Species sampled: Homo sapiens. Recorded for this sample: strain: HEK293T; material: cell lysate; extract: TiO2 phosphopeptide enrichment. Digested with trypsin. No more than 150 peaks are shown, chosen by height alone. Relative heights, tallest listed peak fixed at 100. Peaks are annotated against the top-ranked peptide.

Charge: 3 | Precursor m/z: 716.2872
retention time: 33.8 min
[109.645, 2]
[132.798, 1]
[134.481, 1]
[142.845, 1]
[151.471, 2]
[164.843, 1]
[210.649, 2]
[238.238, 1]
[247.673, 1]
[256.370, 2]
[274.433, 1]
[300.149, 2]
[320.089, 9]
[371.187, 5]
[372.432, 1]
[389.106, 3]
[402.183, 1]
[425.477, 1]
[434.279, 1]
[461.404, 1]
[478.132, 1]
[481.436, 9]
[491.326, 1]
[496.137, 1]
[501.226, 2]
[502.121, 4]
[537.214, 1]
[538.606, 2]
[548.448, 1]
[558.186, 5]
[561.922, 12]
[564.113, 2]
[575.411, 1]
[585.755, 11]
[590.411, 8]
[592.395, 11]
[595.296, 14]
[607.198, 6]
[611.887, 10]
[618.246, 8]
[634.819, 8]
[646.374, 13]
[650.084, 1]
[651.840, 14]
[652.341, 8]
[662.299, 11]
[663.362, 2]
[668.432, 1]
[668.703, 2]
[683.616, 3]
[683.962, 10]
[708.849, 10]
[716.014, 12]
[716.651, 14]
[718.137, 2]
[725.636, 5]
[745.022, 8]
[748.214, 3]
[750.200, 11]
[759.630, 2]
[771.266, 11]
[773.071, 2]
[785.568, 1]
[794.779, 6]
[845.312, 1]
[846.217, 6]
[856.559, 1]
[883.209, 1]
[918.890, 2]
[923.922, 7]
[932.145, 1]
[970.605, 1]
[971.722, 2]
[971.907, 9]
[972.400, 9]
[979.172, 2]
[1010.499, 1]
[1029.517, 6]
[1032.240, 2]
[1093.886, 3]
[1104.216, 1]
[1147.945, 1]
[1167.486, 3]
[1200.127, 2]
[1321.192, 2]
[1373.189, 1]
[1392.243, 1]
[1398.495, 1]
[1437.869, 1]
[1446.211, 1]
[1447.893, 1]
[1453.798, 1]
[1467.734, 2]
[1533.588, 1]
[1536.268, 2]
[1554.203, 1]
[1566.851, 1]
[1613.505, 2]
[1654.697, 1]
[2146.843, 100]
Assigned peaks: 320.089 -> b3 | 389.106 -> b4-H3PO4 | 558.186 -> b9²⁺ | 607.198 -> b10-NH3²⁺ | 683.616 -> prec-H3PO4³⁺ | 708.849 -> y12²⁺ | 748.214 -> b7-H3PO4 | 971.907 -> y16²⁺ | 2146.843 -> prec
Proposed sequence: GM(ox)DS(ph)EDDLRDEVEDAVQK, 90%
Elemental formula: C81H132N23O41PS; Monoisotopic mass: 2145.8409 Da; Precursor error: -0.5 ppm; Explained intensity: 30%; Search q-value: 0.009; Precursor neutral mass: 2145.840 Da